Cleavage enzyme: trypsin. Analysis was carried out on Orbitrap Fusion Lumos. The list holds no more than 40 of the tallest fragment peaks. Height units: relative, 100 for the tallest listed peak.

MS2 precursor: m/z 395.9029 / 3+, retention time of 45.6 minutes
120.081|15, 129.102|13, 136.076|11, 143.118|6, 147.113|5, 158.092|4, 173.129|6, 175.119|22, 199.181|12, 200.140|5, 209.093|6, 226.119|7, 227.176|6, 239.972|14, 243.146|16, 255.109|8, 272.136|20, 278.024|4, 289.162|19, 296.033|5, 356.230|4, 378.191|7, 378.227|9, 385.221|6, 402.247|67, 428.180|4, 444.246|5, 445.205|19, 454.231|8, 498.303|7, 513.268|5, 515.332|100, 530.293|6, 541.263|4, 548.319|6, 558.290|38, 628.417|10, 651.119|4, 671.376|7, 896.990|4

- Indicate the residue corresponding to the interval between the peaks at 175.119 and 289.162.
  The observed gap, 114.043, agrees with the residue mass of asparagine (N), 114.043.

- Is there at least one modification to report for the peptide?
  No.

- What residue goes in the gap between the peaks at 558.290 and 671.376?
  Subtraction gives 113.086, which matches the residue mass of leucine or isoleucine (L/I) (113.084).

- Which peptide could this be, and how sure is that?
  NKSDIILLNR - 99%

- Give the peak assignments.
  y(1)-NH3 158.092
y(1) 175.119
int II-CO 199.181
b(2)-NH3 226.119
int II 227.176
b(2) 243.146
y(2)-NH3 272.136
y(2) 289.162
y(3)-NH3 385.221
y(3) 402.247
b(4)-NH3 428.180
int KSDI 444.246
b(4) 445.205
y(4)-NH3 498.303
y(4) 515.332
a(5) 530.293
b(5)-NH3 541.263
b(5) 558.290
y(5) 628.417
b(6) 671.376

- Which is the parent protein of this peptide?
  E1-E2 ATPase, putative (PBANKA_1361600, A0A509AQP0), residues 1210 to 1219.

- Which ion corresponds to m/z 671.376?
  m/z 671.376 is assigned as b(6), that is, the first 6 residues (NKSDII), charge 1+.

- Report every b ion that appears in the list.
  b2, b4, b5 and b6.

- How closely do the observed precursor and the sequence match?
  The error is -0.7 ppm relative to the theoretical m/z of 395.9032.